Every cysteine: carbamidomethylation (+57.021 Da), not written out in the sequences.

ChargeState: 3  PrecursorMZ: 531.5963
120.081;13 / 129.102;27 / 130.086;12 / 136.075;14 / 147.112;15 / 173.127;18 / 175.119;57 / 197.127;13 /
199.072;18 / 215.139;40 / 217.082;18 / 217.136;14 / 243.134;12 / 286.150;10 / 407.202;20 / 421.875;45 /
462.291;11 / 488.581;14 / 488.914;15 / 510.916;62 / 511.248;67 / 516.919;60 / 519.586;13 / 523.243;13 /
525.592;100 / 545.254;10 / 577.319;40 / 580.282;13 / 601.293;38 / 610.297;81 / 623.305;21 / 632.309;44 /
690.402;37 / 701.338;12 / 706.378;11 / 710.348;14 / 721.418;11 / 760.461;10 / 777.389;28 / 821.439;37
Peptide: ESIPTIAHGVVFER plus a calcium ion in place of two protons (+37.947 Da), site not determined
Conf.: 0.25
Precursor neutral mass: 1591.767 Da
Fragment assignments:
120.081	F immonium
175.119	y1
199.072	b2-H2O
217.082	b2
421.875	y11^3
488.581	y13^3
488.914	y13^3 iso1
525.592	precursor-H2O^3
623.305	y11-H2O^2
632.309	y11^2

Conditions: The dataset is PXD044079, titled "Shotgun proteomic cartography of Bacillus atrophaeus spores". The sample was taken from Bacillus atrophaeus ATCC 9372. The sample was digested using trypsin. Mass spectrometer: Q Exactive HF.